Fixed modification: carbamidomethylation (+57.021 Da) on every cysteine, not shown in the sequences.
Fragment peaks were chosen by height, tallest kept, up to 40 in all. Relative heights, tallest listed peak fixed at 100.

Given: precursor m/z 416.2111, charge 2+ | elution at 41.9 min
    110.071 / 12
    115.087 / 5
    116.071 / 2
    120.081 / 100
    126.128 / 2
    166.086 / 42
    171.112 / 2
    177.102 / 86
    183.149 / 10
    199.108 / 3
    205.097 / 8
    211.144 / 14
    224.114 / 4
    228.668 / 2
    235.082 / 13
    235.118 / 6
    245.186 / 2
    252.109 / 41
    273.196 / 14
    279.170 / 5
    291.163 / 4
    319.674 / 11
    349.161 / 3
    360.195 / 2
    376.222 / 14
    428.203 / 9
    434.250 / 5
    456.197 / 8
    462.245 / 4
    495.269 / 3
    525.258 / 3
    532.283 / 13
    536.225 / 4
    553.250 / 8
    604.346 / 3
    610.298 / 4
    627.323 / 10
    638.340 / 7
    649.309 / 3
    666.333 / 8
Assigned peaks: 166.086 is y1, 279.170 is y2, 376.222 is y3, 627.323 is y5, 205.097 is b2, 456.197 is b4, 553.250 is b5, 666.333 is b6, 495.269 is y4-H2O, 610.298 is y5-NH3, 536.225 is b5-NH3, 649.309 is b6-NH3, 177.102 is a2, 428.203 is a4, 525.258 is a5, 638.340 is a6, 183.149 is int. PL-CO, 211.144 is int. PL, 224.114 is int. NH-CO, 235.118 is int. HP, 252.109 is int. NH, 349.161 is int. NHP, 462.245 is int. NHPL, 110.071 is imm H, 120.081 is imm F
Candidate peptides:
1) GFNHPLF (0.90)
Mods: none
Formula: C41H54N10O9
Monoisotopic mass: 830.4075 Da
Precursor error: +0.1 ppm
Matched intensity: 83%
Bonds covered: 4 of 6
Specificity: one end was not made by the enzyme

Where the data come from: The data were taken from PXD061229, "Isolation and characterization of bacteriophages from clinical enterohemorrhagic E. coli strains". Eight temperate bacteriophages isolated from clinical enterohemorrhagic E. coli isolates were characterized by genome sequencing, electron microscopy and receptor identification. Proteomics of CsCl-purified phage particles confirmed which predicted phage proteins are present in the virions. Each run is one purified phage. Experimental condition: organism: Escherichia phage; strain: phi346; material: CsCl-purified phage particles; shiga toxin gene: stx2a present. Proteins were proteolysed with trypsin. Fragmentation by HCD; spectra measured on Orbitrap Fusion Lumos.